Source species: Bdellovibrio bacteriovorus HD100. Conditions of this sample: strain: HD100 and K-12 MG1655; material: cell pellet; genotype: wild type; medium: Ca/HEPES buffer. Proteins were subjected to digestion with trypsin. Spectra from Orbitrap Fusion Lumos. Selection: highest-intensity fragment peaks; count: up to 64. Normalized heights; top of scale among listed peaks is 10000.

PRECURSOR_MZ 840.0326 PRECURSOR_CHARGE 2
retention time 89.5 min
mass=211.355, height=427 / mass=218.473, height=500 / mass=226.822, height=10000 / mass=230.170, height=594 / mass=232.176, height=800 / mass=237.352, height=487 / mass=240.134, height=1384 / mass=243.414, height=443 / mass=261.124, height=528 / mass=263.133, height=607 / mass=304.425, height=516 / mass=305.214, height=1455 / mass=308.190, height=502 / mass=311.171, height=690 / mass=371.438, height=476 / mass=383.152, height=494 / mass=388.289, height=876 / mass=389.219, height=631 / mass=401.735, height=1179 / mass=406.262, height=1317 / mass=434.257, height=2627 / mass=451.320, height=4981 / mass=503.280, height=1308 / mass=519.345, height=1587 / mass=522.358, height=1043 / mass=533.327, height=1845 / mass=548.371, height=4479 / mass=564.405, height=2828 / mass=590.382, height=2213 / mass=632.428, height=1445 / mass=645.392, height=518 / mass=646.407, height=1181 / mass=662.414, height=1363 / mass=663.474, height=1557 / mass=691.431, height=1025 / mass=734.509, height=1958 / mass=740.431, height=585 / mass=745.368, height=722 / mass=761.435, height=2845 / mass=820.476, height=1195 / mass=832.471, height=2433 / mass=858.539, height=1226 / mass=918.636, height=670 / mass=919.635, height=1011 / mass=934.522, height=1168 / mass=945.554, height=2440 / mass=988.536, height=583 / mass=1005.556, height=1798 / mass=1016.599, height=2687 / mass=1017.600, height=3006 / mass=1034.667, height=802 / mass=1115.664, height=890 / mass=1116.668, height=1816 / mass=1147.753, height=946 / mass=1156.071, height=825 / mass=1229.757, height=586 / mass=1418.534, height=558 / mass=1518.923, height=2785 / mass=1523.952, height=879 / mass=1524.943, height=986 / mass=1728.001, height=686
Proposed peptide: [TMTpro]-EVLDALAVLK[TMTpro] 0.99
Modifications: a TMTpro tag on the N-terminus and a TMTpro tag on K10
Explained intensity: 39%
Species: Bdellovibrio bacteriovorus
Precursor neutral mass: 1678.051 Da
Order not shown by the fragments: none
Annotated peaks: y1 +K[TMTpro] at 451.320 | y2 +L at 564.405 | y3 +V at 663.474 | y4 +A at 734.509 | y6 +AL at 918.636 | b1 +[TMTpro]-E at 434.257 | b2 +V at 533.327 | b3 +L at 646.407 | b4 +D at 761.435 | b5 +A at 832.471 | b6 +L at 945.554 | b7 +A at 1016.599 | b8 +V at 1115.664 | a1 at 406.262 | tag ion at 305.214 | b7 iso1 at 1017.600